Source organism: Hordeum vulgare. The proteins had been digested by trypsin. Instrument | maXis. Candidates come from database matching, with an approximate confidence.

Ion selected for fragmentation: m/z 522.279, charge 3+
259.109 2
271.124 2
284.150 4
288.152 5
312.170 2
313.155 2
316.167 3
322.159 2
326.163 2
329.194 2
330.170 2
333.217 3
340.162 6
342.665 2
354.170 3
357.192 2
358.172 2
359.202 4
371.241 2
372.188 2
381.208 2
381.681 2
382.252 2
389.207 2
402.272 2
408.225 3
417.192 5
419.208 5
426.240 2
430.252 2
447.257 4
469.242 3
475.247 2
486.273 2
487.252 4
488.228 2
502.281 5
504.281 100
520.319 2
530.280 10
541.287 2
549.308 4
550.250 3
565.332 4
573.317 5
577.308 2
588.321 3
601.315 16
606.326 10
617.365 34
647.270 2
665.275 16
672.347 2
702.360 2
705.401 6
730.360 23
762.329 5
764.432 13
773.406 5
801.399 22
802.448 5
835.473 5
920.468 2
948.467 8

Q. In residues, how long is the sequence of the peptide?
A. Peptide length = 14 residues.

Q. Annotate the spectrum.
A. 333.217 = y3, 447.257 = y4, 504.281 = y5, 617.365 = y6, 764.432 = y7, 835.473 = y8, 288.152 = b2, 417.192 = b3, 530.280 = b4, 601.315 = b5, 730.360 = b6, 801.399 = b7, 948.467 = b8, 486.273 = y5-H2O, 487.252 = y5-NH3, 271.124 = b2-NH3, 502.281 = a4, 573.317 = a5, 702.360 = a6, 773.406 = a7, 920.468 = a8, 358.172 = int GNSV, 372.188 = int LGNS

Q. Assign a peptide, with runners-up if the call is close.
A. MREIAEAFLGNSVK, confident